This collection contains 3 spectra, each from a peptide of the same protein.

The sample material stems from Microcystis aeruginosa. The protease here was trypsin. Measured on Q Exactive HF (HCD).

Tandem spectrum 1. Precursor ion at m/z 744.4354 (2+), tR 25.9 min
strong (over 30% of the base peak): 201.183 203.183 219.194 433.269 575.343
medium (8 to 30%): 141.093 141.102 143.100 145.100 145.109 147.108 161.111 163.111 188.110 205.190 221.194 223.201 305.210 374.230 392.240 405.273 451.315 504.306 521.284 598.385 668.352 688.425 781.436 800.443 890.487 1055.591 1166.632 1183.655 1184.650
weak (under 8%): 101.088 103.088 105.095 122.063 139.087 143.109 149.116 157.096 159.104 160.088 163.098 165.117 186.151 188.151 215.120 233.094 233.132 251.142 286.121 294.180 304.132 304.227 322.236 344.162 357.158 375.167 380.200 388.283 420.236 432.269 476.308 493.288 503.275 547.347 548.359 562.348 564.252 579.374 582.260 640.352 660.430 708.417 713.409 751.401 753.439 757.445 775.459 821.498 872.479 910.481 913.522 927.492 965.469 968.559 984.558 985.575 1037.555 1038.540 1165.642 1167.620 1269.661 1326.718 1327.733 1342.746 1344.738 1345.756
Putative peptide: [iTRAQ8plex]-QAAISDFK[iTRAQ8plex] 0.99
Explained peaks:
mz,ion
305.21,cleaved tag
405.27,a(1)+
433.27,b(1)+
451.32,y(1)+
476.31,a(2)+
504.31,b(2)+
547.35,a(3)+
575.34,b(3)+
598.39,y(2)+
660.43,a(4)+
688.43,b(4)+
713.41,y(3)+
757.45,b(5)-H2O+
775.46,b(5)+
800.44,y(4)+
872.48,b(6)-H2O+
890.49,b(6)+
913.52,y(5)+
984.56,y(6)+
1037.56,b(7)+
1055.59,y(7)+

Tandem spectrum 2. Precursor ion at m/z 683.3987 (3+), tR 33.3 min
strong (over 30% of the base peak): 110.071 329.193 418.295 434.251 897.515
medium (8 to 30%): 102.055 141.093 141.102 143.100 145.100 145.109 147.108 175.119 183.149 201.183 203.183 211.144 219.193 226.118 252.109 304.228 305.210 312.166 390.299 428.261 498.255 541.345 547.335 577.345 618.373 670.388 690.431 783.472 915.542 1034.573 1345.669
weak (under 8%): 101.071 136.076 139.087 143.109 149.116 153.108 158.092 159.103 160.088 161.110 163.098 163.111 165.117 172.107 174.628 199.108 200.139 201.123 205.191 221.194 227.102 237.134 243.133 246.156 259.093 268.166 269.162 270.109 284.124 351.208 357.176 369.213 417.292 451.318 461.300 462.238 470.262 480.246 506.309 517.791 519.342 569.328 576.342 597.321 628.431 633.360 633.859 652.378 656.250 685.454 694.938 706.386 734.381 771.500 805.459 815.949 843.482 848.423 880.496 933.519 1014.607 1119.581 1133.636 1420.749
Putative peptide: [iTRAQ8plex]-IPLGTEVHNIELVPGR 0.99
Explained peaks:
mz,ion
102.06,E immonium
110.07,H immonium
158.09,y(1)-NH3+
175.12,y(1)+
183.15,internal PL-CO
211.14,internal PL
237.13,internal VH
243.13,internal IE
252.11,internal HN
268.17,internal PLG
305.21,cleaved tag
312.17,y(3)-NH3+
329.19,y(3)+
357.18,internal NIE
369.21,internal PLGT
390.30,a(1)+
418.30,b(1)+
428.26,y(4)+
470.26,internal NIEL
498.26,internal PLGTE
517.79,y(9)++
541.35,y(5)+
576.34,b(8)++
597.32,internal PLGTEV
628.43,b(3)+
633.36,b(9)++
633.86,b(9)++ M+1
652.38,y(6)-H2O+
670.39,y(6)+
685.45,b(4)+
783.47,y(7)+
815.95,y(15)++
897.52,y(8)+
915.54,b(6)+
1014.61,b(7)+
1034.57,y(9)+
1133.64,y(10)+
1420.75,y(13)+

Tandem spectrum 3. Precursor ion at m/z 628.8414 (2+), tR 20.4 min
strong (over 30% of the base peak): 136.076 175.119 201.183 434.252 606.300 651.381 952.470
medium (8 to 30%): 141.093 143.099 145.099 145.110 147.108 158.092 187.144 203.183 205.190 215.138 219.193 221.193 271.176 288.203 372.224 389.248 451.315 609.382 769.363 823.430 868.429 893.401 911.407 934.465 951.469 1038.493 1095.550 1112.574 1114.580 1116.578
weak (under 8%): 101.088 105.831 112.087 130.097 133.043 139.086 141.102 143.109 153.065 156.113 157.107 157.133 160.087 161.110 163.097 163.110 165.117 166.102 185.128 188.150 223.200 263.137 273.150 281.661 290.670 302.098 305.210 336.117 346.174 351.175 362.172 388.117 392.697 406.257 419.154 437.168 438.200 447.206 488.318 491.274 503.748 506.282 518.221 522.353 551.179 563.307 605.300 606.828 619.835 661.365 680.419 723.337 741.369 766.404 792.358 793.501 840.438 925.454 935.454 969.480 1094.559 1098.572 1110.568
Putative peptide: [iTRAQ8plex]-EGDYVTIR 0.99
Explained peaks:
mz,ion
112.09,R-NH3 immonium
136.08,Y immonium
157.11,y(1)-H2O+
158.09,y(1)-NH3+
175.12,y(1)+
187.14,internal TI-CO
215.14,internal TI
263.14,internal YV
271.18,y(2)-NH3+
288.20,y(2)+
305.21,cleaved tag
336.12,internal GDY
372.22,y(3)-NH3+
389.25,y(3)+
406.26,a(1)+
434.25,b(1)+
488.32,y(4)+
491.27,b(2)+
606.30,b(3)+
619.84,prec-H2O++
651.38,y(5)+
741.37,a(4)+
766.40,y(6)+
769.36,b(4)+
823.43,y(7)+
840.44,a(5)+
868.43,b(5)+
951.47,b(6)-H2O+
969.48,b(6)+

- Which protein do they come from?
  Large ribosomal subunit protein uL2 (rplB, B0JI00).

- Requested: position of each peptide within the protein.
  QAAISDFK (15-22), IPLGTEVHNIELVPGR (135-150), EGDYVTIR (168-175).

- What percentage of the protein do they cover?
  32 of 277 residues (12%).